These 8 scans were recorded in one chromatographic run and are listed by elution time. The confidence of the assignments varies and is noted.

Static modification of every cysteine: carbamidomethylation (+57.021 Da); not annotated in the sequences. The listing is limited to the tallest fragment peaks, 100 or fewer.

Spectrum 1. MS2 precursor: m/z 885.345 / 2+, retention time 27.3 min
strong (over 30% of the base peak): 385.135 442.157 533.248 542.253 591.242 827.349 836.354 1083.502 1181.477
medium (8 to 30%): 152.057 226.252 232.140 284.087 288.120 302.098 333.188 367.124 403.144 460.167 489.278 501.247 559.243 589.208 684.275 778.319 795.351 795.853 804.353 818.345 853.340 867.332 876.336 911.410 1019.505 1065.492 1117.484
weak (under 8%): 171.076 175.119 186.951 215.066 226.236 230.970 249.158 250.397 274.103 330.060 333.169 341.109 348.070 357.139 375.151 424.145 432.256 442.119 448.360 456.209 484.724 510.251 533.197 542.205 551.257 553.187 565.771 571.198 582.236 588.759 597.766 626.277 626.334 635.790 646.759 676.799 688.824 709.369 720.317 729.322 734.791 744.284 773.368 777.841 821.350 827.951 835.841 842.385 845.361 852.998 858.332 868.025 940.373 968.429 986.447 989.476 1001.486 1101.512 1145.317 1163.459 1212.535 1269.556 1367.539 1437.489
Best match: (+42.01)-GDSTGEPGSS(+79.97)M(+15.99)HGVTGR (confidence 95%)
Bonds covered: 13 of 16; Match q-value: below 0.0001
Interpreted peaks:
mz,ion
175.119,y(1)
215.066,b(2)
232.140,y(2)
274.103,a(3)
284.087,b(3)-H2O
288.120,internal TGE
302.098,b(3)
333.188,y(3)
375.151,a(4)
385.135,b(4)-H2O
403.144,b(4)
432.256,y(4)
442.157,b(5)-H2O
460.167,b(5)
489.278,y(5)
542.253,y(11)-H3PO4²⁺
559.243,y(11)-CH4SO²⁺
571.198,b(6)-H2O
582.236,y(11)-H2O²⁺
589.208,b(6)
591.242,y(11)²⁺
626.334,y(6)
646.759,y(12)-H2O²⁺
684.275,y(13)²⁺
709.369,y(7)-CH4SO
729.322,y(15)-H3PO4²⁺
734.791,y(14)²⁺
773.368,y(7)
778.319,y(15)²⁺
836.354,parent-H3PO4²⁺
842.385,y(8)-H3PO4
853.340,parent-CH4SO²⁺
876.336,parent-H2O²⁺
940.373,y(8)
986.447,y(10)-H3PO4
1083.502,y(11)-H3PO4
1117.484,y(11)-CH4SO
1163.459,y(11)-H2O
1181.477,y(11)
1212.535,y(12)-H3PO4
1269.556,y(13)-H3PO4
1367.539,y(13)
1437.489,b(14)

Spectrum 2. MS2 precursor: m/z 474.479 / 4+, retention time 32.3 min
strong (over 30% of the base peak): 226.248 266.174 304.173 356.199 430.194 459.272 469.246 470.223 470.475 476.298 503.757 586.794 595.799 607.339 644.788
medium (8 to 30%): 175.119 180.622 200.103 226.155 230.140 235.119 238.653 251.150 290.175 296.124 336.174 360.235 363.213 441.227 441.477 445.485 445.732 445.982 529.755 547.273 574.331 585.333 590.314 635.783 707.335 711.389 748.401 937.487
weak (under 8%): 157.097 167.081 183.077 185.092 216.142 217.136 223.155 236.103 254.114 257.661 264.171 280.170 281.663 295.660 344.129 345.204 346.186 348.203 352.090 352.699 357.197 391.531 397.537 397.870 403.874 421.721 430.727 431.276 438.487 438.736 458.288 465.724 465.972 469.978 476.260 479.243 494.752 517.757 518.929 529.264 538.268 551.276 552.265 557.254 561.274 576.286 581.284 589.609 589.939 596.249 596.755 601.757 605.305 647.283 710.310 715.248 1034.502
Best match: KPHLMPSS(+79.97)PEHVDGKR (confidence 98%)
Bonds covered: 11 of 15
Interpreted peaks:
mz,ion
157.097,internal PS-CO
167.081,internal PS-H2O
175.119,y(1)
180.622,y(3)²⁺
185.092,internal PS
223.155,internal HL-CO
226.155,b(2)
230.140,b(4)-NH3²⁺
235.119,internal PH
238.653,b(4)²⁺
251.150,internal HL
295.660,b(5)-NH3²⁺
304.173,b(5)²⁺
345.204,b(3)-H2O
346.186,b(3)-NH3
348.203,internal PHL
352.090,internal PSS(+79.97)
352.699,b(6)²⁺
356.199,y(6)²⁺
360.235,y(3)
363.213,b(3)
430.194,y(11)³⁺
430.727,b(8)-H3PO4²⁺
458.288,b(4)-H2O
459.272,b(4)-NH3
469.246,y(8)²⁺
469.978,parent-H2O⁴⁺
470.223,parent-NH3⁴⁺
470.475,parent-NH3⁴⁺ M+1
476.298,b(4)
479.243,internal PHLM
503.757,y(9)-H3PO4²⁺
547.273,y(10)-H3PO4²⁺
557.254,y(14)³⁺
574.331,y(5)
589.609,y(15)³⁺
589.939,y(15)³⁺ M+1
590.314,b(5)-NH3
595.799,y(11)-H3PO4²⁺
607.339,b(5)
635.783,y(11)-H2O²⁺
644.788,y(11)²⁺
710.310,y(12)²⁺
711.389,y(6)
715.248,internal PSS(+79.97)PEH
937.487,y(8)

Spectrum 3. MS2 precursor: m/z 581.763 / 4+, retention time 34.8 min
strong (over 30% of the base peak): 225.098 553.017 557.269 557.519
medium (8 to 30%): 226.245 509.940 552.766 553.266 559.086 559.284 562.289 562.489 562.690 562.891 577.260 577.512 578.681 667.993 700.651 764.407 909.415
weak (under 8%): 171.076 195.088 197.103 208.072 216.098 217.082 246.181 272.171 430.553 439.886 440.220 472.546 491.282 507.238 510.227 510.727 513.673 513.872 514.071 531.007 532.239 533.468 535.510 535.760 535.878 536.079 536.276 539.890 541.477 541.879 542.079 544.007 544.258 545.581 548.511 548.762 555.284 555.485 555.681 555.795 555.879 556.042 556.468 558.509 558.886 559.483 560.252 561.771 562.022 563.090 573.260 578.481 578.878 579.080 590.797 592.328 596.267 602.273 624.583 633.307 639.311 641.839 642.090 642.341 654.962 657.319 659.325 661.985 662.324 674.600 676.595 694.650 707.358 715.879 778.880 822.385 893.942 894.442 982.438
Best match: SHSQT(+79.97)FSRPLGHSDDTSASVK (confidence 40%); SHS(+79.97)QTFSRPLGHSDDTSASVK (confidence 30%); SHSQTFS(+79.97)RPLGHSDDTSASVK (confidence 25%)
Positional isomers that this scan does not fully resolve.
Interpreted peaks, taking the likeliest candidate:
mz,ion
197.103,a(2)
225.098,b(2)
246.181,y(2)
472.546,b(12)³⁺
491.282,y(5)
557.269,parent-H3PO4⁴⁺
557.519,parent-H3PO4⁴⁺ M+1
562.289,b(10)-H3PO4²⁺
577.260,parent-H2O⁴⁺
577.512,parent-NH3⁴⁺
590.797,b(11)-H3PO4²⁺
592.328,y(6)
602.273,b(10)-H2O²⁺
657.319,y(13)²⁺
659.325,b(12)-H3PO4²⁺
700.651,y(19)³⁺
707.358,y(7)
778.880,y(15)²⁺
822.385,y(8)
893.942,y(17)-H3PO4²⁺
894.442,y(17)-H3PO4²⁺ M+1
909.415,y(9)

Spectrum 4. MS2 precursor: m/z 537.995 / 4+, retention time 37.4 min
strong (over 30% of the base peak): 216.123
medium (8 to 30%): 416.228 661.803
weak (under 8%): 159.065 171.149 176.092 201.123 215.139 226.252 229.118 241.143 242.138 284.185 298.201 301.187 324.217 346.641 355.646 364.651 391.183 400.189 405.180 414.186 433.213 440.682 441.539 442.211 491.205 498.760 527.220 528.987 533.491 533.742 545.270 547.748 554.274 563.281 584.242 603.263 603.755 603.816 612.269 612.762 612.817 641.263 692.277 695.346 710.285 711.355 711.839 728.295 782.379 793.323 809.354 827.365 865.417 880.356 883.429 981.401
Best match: GSHSGTGGSVVELTSTS(+79.97)SHGPK (confidence 60%); GSHSGTGGSVVELTSTSS(+79.97)HGPK (confidence 40%)
Positional isomers that this scan does not fully resolve.
Protein match: ABC transporter G family member 34 (ABCG34, Q7PC87)
Interpreted peaks, taking the likeliest candidate:
mz,ion
301.187,y(3)
346.641,y(6)²⁺
355.646,b(9)-H2O²⁺
364.651,b(9)²⁺
405.180,b(10)-H2O²⁺
414.186,b(10)²⁺
440.682,y(8)²⁺
441.539,y(12)³⁺
491.205,y(9)²⁺
498.760,y(10)-H3PO4²⁺
527.220,b(6)
533.491,parent-H2O⁴⁺
533.742,parent-NH3⁴⁺
547.748,y(10)²⁺
563.281,y(11)-H3PO4²⁺
584.242,b(7)
603.263,y(11)-H2O²⁺
603.755,y(11)-NH3²⁺
612.269,y(11)²⁺
612.817,y(12)-H3PO4²⁺
641.263,b(8)
661.803,y(12)²⁺
692.277,y(6)
695.346,y(7)-H3PO4
710.285,b(9)-H2O
728.295,b(9)
782.379,y(8)-H3PO4
793.323,y(7)
809.354,b(10)-H2O
827.365,b(10)
880.356,y(8)
883.429,y(9)-H3PO4
981.401,y(9)

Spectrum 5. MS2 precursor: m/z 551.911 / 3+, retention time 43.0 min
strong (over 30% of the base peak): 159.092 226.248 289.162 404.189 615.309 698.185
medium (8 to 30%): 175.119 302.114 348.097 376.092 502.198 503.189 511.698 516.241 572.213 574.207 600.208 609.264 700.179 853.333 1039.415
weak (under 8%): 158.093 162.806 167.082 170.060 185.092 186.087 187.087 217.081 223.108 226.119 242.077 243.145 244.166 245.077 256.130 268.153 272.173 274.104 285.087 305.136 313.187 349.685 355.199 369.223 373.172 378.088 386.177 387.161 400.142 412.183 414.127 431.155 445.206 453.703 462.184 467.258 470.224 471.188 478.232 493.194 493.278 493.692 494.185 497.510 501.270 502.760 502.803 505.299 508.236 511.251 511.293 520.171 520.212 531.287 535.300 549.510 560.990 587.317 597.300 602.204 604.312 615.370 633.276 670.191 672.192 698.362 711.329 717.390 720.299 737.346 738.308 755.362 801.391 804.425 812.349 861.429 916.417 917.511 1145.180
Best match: NKSDAVWDEPTS(+79.97)PK (confidence 90%); NKSDAVWDEPT(+79.97)SPK (confidence 10%)
Positional isomers that this scan does not fully resolve.
Bonds covered: 8 of 13
Interpreted peaks, taking the likeliest candidate:
mz,ion
159.092,imm(W)
223.108,b(4)²⁺
226.119,b(2)-NH3
243.145,b(2)
244.166,y(2)
274.104,internal SDA
305.136,y(5)²⁺
313.187,y(3)-H3PO4
373.172,internal SDAV
431.155,internal WDE
445.206,b(4)
511.293,y(5)-H3PO4
511.698,y(8)-NH3²⁺
516.241,b(5)
520.212,y(8)²⁺
587.317,a(6)
597.300,b(6)-H2O
609.264,y(5)
615.309,b(6)
720.299,y(6)-H2O
738.308,y(6)
755.362,y(7)-H3PO4
801.391,b(7)
853.333,y(7)
916.417,b(8)
1039.415,y(8)

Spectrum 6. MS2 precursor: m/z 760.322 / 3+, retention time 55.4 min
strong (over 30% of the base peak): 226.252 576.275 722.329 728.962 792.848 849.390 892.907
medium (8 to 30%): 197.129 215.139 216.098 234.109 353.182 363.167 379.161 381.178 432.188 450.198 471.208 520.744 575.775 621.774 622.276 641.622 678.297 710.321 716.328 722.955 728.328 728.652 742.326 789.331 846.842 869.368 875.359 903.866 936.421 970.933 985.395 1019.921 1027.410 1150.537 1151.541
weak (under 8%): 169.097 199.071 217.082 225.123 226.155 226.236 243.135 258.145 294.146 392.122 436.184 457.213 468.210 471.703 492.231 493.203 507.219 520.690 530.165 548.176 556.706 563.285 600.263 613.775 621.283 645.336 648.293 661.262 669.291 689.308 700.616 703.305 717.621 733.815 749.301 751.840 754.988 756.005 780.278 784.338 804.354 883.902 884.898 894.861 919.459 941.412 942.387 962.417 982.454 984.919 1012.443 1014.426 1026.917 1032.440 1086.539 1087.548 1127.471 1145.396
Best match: VS(+79.97)PSEM(+15.99)TETAPAIM(+15.99)TTESER (confidence 65%); VSPSEM(+15.99)TET(+79.97)APAIM(+15.99)TTESER (confidence 15%); VSPS(+79.97)EM(+15.99)TETAPAIM(+15.99)TTESER (confidence 5%); something unlisted (confidence 15%)
Positional isomers that this scan does not fully resolve.
Interpreted peaks, taking the likeliest candidate:
mz,ion
169.097,b(2)-H3PO4
353.182,b(4)-H3PO4
575.775,y(10)²⁺
621.283,y(5)
722.329,y(6)
869.368,y(7)
982.454,y(8)
1086.539,y(10)-CH4SO
1087.548,y(10)-CH4SO M+1
1150.537,y(10)
1151.541,y(10) M+1

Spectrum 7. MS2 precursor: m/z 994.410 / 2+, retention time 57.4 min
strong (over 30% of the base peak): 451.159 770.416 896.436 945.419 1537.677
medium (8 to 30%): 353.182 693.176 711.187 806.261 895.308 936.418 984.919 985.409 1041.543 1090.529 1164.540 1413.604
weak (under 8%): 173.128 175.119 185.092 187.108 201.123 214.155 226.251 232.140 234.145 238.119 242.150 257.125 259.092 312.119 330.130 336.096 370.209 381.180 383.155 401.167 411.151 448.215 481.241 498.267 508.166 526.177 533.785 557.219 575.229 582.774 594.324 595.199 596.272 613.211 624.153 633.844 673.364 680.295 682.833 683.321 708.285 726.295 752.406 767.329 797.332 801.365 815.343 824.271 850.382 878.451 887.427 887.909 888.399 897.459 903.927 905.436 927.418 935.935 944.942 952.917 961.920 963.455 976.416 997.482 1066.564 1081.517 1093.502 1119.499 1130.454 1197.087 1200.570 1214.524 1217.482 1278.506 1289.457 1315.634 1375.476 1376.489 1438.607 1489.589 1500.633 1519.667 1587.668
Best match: (-17.03)-QEST(+79.97)DSLAVGS(+79.97)PPKSEGR (confidence 50%); (-17.03)-QES(+79.97)TDSLAVGS(+79.97)PPKSEGR (confidence 45%)
Positional isomers that this scan does not fully resolve.
Protein match: Uncharacterized protein (At1g59710, A0A384L969)
Interpreted peaks, taking the likeliest candidate:
mz,ion
173.128,internal SL-CO
175.119,y(1)
201.123,internal SL
232.140,y(2)
411.151,b(4)-H3PO4
448.215,y(4)
498.267,y(10)-H3PO4²⁺
526.177,b(5)-H3PO4
533.785,y(11)-H3PO4²⁺
582.774,y(11)²⁺
613.211,b(6)-H3PO4
624.153,b(5)
633.844,y(13)-H3PO4²⁺
673.364,y(6)
682.833,y(13)²⁺
693.176,b(6)-H2O
711.187,b(6)
726.295,b(7)-H3PO4
752.406,y(7)-H2O
770.416,y(7)
797.332,b(8)-H3PO4
806.261,b(7)-H2O
824.271,b(7)
895.308,b(8)
945.419,parent-H3PO4²⁺
985.409,parent-H2O²⁺
1066.564,y(11)-H3PO4
1093.502,y(10)
1164.540,y(11)
1217.482,b(12)-H3PO4

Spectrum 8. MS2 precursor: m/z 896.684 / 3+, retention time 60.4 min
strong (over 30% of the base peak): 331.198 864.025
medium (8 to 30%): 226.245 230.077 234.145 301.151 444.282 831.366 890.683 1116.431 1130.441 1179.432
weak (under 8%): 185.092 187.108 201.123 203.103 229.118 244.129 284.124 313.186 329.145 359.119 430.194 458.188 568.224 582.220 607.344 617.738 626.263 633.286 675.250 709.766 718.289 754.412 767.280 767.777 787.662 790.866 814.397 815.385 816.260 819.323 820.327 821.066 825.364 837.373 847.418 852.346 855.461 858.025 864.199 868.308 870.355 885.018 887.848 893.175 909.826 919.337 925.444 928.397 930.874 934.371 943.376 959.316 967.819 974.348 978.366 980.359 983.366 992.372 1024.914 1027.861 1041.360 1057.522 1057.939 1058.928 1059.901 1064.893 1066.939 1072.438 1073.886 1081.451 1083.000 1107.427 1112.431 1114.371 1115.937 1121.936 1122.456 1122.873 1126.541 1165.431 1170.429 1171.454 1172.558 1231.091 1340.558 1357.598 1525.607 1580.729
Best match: GGDVESGKS(+79.97)EHADS(+79.97)DSDTFYIPSK (confidence 90%); GGDVES(+79.97)GKSEHADS(+79.97)DSDTFYIPSK (confidence 10%)
Positional isomers that this scan does not fully resolve.
Bonds covered: 13 of 23; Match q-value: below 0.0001
Interpreted peaks, taking the likeliest candidate:
mz,ion
185.092,internal PS
201.123,internal VE-CO
229.118,internal VE
230.077,b(3)
234.145,y(2)
301.151,a(4)
313.186,y(3)-H2O
329.145,b(4)
331.198,y(3)
430.194,a(5)
444.282,y(4)
458.188,b(5)
582.220,b(11)²⁺
607.344,y(5)
617.738,b(12)²⁺
626.263,b(13)-H3PO4²⁺
675.250,b(13)²⁺
709.766,b(14)-H3PO4²⁺
754.412,y(6)
767.280,b(15)-H3PO4²⁺
767.777,b(15)-H3PO4²⁺ M+1
816.260,b(15)²⁺
820.327,y(21)³⁺
855.461,y(7)
864.025,parent-H3PO4³⁺
868.308,b(17)-H3PO4²⁺
887.848,y(15)-NH3²⁺
890.683,parent-H2O³⁺
928.397,b(10)-H3PO4
930.874,y(16)-H3PO4²⁺
967.819,b(18)²⁺
992.372,b(19)-H3PO4²⁺
1041.360,b(19)²⁺
1057.522,y(9)
1066.939,y(19)-H3PO4²⁺
1107.427,y(19)-NH3²⁺
1114.371,b(20)-NH3²⁺
1115.937,y(19)²⁺
1116.431,y(19)²⁺ M+1
1130.441,b(21)-H3PO4²⁺
1170.429,b(21)-H2O²⁺
1171.454,y(20)-H2O²⁺
1179.432,b(21)²⁺
1525.607,y(13)
Probable second peptide in the scan: EKVEAEQPSQPAQSQQQLPEGYSPIHSSEYSK, charge 4, m/z 897.43; its peaks: b(7) 814.397, y(7) 837.373, b(10) 1126.541, y(14) 1580.729

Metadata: Derived from Arabidopsis thaliana. The sample: strain: Col-0; genotype: wild type; material: root; treatment: abscisic acid (ABA); dose: 50 µM; time: 0 min; extract: phosphopeptide enrichment (HAMMOC). The protein sample was treated with trypsin for digestion. Precursors were fragmented using HCD; instrument: Q Exactive.